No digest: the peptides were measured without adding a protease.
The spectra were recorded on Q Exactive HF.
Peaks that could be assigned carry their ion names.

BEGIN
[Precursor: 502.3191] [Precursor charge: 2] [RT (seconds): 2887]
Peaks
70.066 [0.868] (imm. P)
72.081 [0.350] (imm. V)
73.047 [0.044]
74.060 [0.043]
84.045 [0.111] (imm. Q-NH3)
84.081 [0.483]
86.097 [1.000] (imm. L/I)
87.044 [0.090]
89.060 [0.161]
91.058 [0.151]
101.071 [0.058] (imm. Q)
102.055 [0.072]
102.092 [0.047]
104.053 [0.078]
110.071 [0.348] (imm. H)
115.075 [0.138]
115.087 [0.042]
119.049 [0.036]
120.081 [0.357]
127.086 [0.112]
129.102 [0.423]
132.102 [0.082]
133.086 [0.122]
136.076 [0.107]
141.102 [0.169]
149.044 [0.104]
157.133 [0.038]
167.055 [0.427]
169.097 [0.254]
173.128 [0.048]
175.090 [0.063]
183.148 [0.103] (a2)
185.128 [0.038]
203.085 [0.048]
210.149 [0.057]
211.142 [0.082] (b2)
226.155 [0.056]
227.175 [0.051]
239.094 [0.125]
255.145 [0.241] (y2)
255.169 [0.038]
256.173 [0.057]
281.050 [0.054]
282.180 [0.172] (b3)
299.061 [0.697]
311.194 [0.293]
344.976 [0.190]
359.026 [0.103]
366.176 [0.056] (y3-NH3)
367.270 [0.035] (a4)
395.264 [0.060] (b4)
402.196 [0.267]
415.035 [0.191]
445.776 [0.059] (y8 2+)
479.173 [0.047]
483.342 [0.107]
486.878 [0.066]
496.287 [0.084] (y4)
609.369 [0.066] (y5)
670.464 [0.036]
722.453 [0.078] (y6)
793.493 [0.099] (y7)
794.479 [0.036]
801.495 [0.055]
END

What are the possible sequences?
LPALLLQHV - 99%

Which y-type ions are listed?
y2, y4, y5, y6, y7 and y8.

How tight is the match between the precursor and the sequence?
The calculated value is m/z 502.3186, and the resulting error is +1.0 ppm.

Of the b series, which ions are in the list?
b2, b3 and b4.

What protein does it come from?
Hepatocyte growth factor (HGF, P14210), residues 7 to 15.